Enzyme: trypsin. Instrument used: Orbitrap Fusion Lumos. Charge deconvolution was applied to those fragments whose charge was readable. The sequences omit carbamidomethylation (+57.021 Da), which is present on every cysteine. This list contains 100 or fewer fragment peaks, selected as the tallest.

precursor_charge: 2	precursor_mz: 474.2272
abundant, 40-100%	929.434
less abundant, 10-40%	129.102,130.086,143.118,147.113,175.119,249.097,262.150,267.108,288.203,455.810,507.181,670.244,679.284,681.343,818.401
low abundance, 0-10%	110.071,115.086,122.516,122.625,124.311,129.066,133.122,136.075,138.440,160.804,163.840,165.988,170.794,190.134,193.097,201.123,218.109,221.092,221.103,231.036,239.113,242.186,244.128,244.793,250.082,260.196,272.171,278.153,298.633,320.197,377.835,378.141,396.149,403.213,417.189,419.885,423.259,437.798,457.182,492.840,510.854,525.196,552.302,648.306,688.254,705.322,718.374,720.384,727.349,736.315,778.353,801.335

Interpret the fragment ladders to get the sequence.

Precursor: m/z 474.2272; charge: 2+; neutral mass: 946.440 Da.

y ladder, starting at 19.018 for water plus a proton, read from the C-terminus:
y1 147.113: +128.095 = K
y2 260.196: +113.083 = L/I
y3 423.259: +163.063 = Y
y4 552.302: +129.043 = E
y5 681.343: +129.041 = E
y6 818.401: +137.058 = H
The gap from the last y ion to the whole peptide (MH+) is 129.05, which corresponds to E

The b ladder begins at 1.007 (a proton) and is read from the N-terminus:
b2 267.108: +266.101 = a gap, perhaps E + H
b3 396.149: +129.041 = E
b4 525.196: +129.047 = E
b5 688.254: +163.058 = Y
b6 801.335: +113.081 = L/I
Step from the last b ion to MH+ less water: 128.10 = K

The spectrum matches EHEEYLK, whose calculated mass is 946.440 Da. Telling L from I takes more than these masses.

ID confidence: 99%
Identified fragments: 147.113 = y1, 260.196 = y2, 423.259 = y3, 552.302 = y4, 681.343 = y5, 818.401 = y6, 267.108 = b2, 396.149 = b3, 525.196 = b4, 688.254 = b5, 801.335 = b6, 129.102 = y1-H2O, 130.086 = y1-NH3, 242.186 = y2-H2O, 249.097 = b2-H2O, 378.141 = b3-H2O, 507.181 = b4-H2O, 670.244 = b5-H2O, 239.113 = a2, 110.071 = Imm-H, 136.075 = Imm-Y